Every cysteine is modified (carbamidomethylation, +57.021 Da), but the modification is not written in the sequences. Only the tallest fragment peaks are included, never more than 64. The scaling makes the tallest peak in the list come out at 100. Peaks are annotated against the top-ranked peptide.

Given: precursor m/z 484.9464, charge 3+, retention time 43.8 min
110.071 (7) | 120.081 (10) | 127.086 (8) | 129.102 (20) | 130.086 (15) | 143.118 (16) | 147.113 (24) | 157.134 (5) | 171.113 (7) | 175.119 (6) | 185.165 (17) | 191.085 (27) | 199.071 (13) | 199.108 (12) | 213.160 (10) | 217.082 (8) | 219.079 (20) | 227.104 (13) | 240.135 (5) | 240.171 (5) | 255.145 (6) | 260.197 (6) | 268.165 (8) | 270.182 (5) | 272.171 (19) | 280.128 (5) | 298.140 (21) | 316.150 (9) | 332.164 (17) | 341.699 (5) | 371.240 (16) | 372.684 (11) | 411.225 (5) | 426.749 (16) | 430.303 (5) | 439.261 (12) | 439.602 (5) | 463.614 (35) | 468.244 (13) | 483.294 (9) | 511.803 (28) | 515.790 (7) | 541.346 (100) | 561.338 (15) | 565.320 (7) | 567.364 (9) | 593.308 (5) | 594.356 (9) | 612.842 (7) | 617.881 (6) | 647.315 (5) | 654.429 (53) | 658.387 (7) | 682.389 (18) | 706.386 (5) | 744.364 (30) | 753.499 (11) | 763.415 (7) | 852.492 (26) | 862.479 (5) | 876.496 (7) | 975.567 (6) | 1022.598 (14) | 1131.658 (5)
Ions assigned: precursor-CH4SO³⁺ (463.614), y10²⁺ (511.803), a2 (191.085), y8 (852.492), y1 (147.113), b2 (219.079), y1-H2O (129.102), y6 (682.389), b3 (332.164), y8²⁺ (426.749), y1-NH3 (130.086), y11²⁺ (561.338), y10 (1022.598), y5 (567.364), y9²⁺ (483.294), b3-CH4SO (268.165), imm H (110.071), y12²⁺ (617.881), y2 (260.197), int LVG (270.182), y6²⁺ (341.699), y4 (430.303)
Possible sequences: {"M(ox)ALVGLGIDHAVLK": "99%"}
Modifications: oxidation on M1
Calculated mass: 1451.8170 Da
Matched intensity: 38%
Backbone bonds with an ion: 10 of 13
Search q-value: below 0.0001

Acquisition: Species sampled: Scophthalmus maximus. The sample: material: liver lipid droplets; time: 48 hours post-injection; treatment: PBS injection (control). Enzymatic digestion was performed using trypsin. Mass spectrometer Q Exactive HF, fragmentation HCD.